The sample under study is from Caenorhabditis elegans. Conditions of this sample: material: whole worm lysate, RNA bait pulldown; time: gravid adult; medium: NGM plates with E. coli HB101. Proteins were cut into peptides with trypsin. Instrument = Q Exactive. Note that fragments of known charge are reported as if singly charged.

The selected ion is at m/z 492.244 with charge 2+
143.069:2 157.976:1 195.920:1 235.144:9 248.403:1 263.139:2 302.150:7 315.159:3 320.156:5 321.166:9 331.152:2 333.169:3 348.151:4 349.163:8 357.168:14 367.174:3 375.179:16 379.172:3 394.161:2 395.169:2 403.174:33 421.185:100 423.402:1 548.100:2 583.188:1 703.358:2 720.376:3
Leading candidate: no peptide assigned